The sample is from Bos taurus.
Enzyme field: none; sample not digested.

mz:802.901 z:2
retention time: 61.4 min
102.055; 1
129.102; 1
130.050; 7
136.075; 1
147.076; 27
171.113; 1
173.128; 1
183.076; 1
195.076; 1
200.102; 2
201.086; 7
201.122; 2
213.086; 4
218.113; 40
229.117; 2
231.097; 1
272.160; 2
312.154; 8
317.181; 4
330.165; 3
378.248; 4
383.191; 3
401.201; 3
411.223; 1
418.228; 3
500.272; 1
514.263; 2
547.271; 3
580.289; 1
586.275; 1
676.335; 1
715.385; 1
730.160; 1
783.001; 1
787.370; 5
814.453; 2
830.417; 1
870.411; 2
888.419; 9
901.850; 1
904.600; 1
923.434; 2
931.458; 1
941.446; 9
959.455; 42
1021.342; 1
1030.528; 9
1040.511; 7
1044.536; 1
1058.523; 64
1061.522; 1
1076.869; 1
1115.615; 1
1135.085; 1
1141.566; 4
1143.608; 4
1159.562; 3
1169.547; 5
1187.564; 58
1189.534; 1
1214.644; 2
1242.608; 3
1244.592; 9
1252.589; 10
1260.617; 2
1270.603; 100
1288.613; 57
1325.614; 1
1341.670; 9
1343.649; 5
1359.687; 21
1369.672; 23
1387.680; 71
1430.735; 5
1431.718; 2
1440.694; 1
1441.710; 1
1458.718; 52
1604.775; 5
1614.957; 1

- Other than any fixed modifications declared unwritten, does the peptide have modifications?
  No, there is none to report.

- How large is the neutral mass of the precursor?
  The expression (m/z − 1.00728) × 2 evaluates to 1603.787 Da.

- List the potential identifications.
  EDLRSWTAVETVAQ, probability 99%

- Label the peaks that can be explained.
  1270.60 b11-H2O+, 1387.68 b12+, 1058.52 b9+, 1187.56 b10+, 1288.61 b11+, 1458.72 b13+, 959.46 b8+, 218.11 y2+, 147.08 y1+, 1369.67 b12-H2O+, 1359.69 a12+, 1030.53 a9+, 888.42 b7+, 941.45 b8-H2O+, 1040.51 b9-H2O+, 201.09 y2-NH3+, 130.05 y1-NH3+, 787.37 b6+, 1169.55 b10-H2O+, 317.18 y3+, 213.09 int(ET-H2O), 330.17 a3+, 547.27 y5+, 401.20 y4-NH3+, 418.23 y4+, 870.41 b7-H2O+, 201.12 int(TV), 1260.62 a11+, 272.16 int(TAV), 514.26 b4+, 229.12 int(DL), 200.10 y2-H2O+, 231.10 int(ET), 173.13 int(TV-CO), 931.46 a8+, 171.11 int(AV), 102.06 a1+

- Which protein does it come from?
  MHC class I antigen (A0A7S6NKN0), residues 149 to 162; the same sequence is also encoded elsewhere (other genes: 2).

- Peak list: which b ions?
  b4, b6, b7, b8, b9, b10, b11, b12 and b13.